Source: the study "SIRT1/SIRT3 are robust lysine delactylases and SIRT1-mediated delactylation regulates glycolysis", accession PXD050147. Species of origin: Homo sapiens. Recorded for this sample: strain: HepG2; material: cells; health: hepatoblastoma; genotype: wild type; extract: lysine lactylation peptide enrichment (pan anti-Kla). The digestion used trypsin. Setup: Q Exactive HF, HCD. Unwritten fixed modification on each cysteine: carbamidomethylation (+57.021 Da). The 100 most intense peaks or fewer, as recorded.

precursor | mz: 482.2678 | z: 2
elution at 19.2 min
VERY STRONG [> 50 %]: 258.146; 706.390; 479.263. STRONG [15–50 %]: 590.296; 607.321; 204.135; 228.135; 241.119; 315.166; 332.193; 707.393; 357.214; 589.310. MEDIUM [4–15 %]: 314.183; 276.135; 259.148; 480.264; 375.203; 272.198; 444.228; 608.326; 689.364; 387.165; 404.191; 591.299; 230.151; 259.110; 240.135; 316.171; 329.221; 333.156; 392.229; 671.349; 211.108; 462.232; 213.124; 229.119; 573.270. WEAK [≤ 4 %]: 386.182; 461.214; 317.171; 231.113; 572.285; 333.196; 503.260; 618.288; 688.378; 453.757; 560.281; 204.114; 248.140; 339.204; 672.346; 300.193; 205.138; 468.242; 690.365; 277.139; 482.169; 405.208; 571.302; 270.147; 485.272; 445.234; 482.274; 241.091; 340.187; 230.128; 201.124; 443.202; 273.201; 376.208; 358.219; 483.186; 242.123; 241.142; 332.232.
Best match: GK[Lactyl]VQFQGK (75%)
Fragment assignments: 204.14 y2, 205.14 y2 isotope, 228.14 internal VQ, 230.15 a2, 240.14 y4^2+, 241.12 b2-17, 242.12 b2-17 isotope, 248.14 internal QF-28, 258.15 b2, 259.15 b2 isotope, 272.20 internal K[Lactyl]V-28, 273.20 internal K[Lactyl]V-28 isotope, 276.14 internal QF, 277.14 internal QF isotope, 300.19 internal K[Lactyl]V, 314.18 y3-18, 315.17 y3-17, 316.17 y3-17 isotope, 329.22 a3, 332.19 y3, 333.16 internal FQG, 333.20 y3 isotope, 339.20 b3-18, 340.19 b3-17, 357.21 b3, 358.22 b3 isotope, 375.20 internal VQF, 376.21 internal VQF isotope, 404.19 internal QFQ, 453.76 y7^2+, 461.21 internal QFQG, 462.23 y4-17, 468.24 b4-17, 479.26 y4, 480.26 y4 isotope, 485.27 b4, 503.26 internal VQFQ, 590.30 y5-17, 591.30 y5-17 isotope, 607.32 y5, 608.33 y5 isotope, 689.36 y6-17, 690.37 y6-17 isotope, 706.39 y6, 707.39 y6 isotope